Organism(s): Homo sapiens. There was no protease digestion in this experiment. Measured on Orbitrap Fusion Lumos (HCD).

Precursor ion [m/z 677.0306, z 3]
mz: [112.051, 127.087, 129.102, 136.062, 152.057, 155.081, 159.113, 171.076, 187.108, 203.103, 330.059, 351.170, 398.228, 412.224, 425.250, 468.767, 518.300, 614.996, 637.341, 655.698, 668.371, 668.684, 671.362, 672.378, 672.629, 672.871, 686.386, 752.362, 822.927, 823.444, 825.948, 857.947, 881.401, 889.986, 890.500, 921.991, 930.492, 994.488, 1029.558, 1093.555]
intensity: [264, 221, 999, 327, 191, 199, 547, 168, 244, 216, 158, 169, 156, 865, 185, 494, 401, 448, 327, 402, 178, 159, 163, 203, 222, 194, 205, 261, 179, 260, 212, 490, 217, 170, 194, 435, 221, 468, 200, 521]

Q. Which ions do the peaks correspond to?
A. 159.113 a2; 187.108 b2; 351.170 y3; 412.224 b8 2+; 468.767 b9 2+; 518.300 b10 2+; 614.996 y17 3+; 637.341 y6; 655.698 p-CH4SO 3+; 668.371 b7-H2O; 671.362 p-NH3 3+; 686.386 b7; 752.362 y7; 823.444 b8; 825.948 y16-CH4SO 2+; 857.947 y16 2+; 881.401 y8; 889.986 y17-CH4SO 2+; 921.991 y17 2+; 930.492 y9-CH4SO; 994.488 y9; 1029.558 y10-CH4SO; 1093.555 y10

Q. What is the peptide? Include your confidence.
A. SVKAQTAHIVLEDGTKM(+15.99)KG
Probability: 99%
Could also be: nothing close